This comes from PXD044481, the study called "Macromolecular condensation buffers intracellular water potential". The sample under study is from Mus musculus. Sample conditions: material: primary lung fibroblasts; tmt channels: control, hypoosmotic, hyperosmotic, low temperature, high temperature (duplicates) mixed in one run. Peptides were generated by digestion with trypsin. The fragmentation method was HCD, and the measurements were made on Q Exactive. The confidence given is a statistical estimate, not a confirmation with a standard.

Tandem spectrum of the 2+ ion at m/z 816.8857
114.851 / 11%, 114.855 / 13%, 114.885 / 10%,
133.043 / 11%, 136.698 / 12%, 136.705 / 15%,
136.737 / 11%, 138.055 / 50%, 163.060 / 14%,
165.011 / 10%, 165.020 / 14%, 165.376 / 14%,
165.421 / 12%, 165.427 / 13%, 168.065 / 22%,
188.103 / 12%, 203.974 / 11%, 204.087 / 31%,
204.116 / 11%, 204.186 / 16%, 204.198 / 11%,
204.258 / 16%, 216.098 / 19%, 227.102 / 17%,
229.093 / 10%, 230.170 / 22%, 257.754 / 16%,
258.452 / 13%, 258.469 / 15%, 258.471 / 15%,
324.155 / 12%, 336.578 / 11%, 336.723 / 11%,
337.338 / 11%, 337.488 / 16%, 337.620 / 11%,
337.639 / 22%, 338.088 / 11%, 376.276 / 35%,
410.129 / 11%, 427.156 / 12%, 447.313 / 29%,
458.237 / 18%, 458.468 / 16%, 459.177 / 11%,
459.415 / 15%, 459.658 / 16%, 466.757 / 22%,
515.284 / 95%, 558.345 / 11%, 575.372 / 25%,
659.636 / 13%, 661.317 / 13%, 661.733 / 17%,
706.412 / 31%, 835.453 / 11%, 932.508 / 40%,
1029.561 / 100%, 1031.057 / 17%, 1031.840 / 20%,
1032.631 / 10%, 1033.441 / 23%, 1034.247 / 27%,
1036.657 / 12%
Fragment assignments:
376.276  y1 +K[+229.1629]
447.313  y2 +A
575.372  y3 +Q
706.412  y4 +M
835.453  y5 +E
932.508  y6 +P
466.757  y6^2+
1029.561  y7 +P
515.284  y7^2+
216.098  b2 +NT
558.345  y3-NH3
427.156  b5-NH3
188.103  a2
229.093  internal NGG
324.155  internal PPE
133.043  imm(C(cam))
230.170  intact tag
Putative IDs: {"NTNGGC[+57.0215]PPEMQAK[+229.1629]": "confident"}
PTMs: carbamidomethylation on C6 and a TMT 6/10/11-plex tag on K13
Chemical formula: C63[13C]4H110N19[15N]O23S2
Calculated mass: 1631.7599 Da
Precursor mass error: -1.8 ppm
Cleavages seen: 8 of 12
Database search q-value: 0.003
Source protein: Microtubule-associated serine/threonine-protein kinase 4 (Mast4, Q811L6)
Neutral mass: 1631.757 Da
Residues the ladder does not order: N1-T2, N3-C6